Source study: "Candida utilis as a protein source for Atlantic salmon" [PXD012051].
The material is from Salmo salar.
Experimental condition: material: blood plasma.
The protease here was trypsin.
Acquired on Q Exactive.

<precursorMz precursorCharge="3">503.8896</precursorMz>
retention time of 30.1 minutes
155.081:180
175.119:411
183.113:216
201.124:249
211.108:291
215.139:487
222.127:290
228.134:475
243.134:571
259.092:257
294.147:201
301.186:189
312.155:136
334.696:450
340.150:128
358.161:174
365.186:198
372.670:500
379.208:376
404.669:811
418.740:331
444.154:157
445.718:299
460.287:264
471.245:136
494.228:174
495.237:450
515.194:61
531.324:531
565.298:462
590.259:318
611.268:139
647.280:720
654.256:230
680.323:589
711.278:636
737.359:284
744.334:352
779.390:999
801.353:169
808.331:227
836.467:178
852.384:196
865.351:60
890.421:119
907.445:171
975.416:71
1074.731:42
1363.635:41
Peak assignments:
a(2)	215.139
b(2)	243.134
y(2)	294.147
y(3)-CH4SO	301.186
int(EEV-H2O)	340.150
int(EEV)	358.161
y(3)	365.186
y(7)-CH4SO²⁺	372.670
y(7)²⁺	404.669
int(PGC[Carbamidomethyl]E)	444.154
b(4)	471.245
y(4)	494.228
int(PGC[Carbamidomethyl]EA)	515.194
y(5)-CH4SO	590.259
y(6)-CH4SO	647.280
y(5)	654.256
y(6)	711.278
y(7)-CH4SO	744.334
y(8)-CH4SO	801.353
y(7)	808.331
y(8)	865.351
y(10)-CH4SO	975.416
Call: IEEVSSGPGC[Carbamidomethyl]EAM[Oxidation]K
P(correct): 99%
Mods: carbamidomethylation on C10 and oxidation on M13 | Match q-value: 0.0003 | Taxon: Salmo salar | Observed mass: 1508.647 Da | Order not shown by the fragments: I1-E2, E3-V4, M13-K14
Likely co-fragmented peptide: VQVDMMKR [z=2] - y(1) 175.119, b(2) 228.134, y(4) 565.298, y(5) 680.323, y(6) 779.390, y(7) 907.445